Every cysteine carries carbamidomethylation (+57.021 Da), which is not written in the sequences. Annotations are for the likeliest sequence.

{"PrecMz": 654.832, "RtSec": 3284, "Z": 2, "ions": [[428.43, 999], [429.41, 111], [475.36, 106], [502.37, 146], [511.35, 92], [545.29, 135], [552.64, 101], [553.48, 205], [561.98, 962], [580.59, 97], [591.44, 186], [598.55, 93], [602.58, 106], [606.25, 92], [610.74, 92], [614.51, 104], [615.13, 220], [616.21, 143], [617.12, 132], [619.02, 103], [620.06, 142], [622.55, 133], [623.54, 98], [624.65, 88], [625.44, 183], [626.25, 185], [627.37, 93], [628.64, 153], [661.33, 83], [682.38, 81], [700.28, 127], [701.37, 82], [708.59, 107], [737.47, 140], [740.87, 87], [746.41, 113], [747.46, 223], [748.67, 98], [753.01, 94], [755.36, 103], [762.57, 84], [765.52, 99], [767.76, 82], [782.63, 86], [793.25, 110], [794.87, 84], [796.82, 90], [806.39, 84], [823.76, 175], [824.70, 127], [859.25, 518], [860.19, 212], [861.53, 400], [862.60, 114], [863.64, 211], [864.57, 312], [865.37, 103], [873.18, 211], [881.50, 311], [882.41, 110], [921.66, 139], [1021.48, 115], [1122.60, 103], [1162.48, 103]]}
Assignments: y(4) 428.43 | y(4) isotope 429.41 | y(9)^2+ 511.35 | b(5)-NH3 545.29 | y(10)^2+ 561.98 | y(5) 591.44 | b(6) 661.33 | y(7) 747.46 | y(8) 861.53 | y(8) isotope 862.60 | b(8) 881.50 | b(8) isotope 882.41 | y(9) 1021.48 | y(10) 1122.60
Candidate: SVTCNVGYPALK
Estimated confidence: firm, 99%
Formula: C57H93N15O18S
Theoretical neutral mass: 1307.6544 Da
Intensity explained: 37%
Backbone bonds with an ion: 7 of 11
Species: Bos taurus
Observed mass: 1307.649 Da

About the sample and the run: Taxon: Bos taurus. Conditions of this sample: material: follicular fluid extracellular vesicles; setting: small antral follicles 3-6 mm; extract: SDS-PAGE 10 bands, in-gel trypsin digest. Digestion: trypsin. MS used: LTQ Orbitrap Velos. Fragment masses are of low resolution, good to about 0.5 m/z.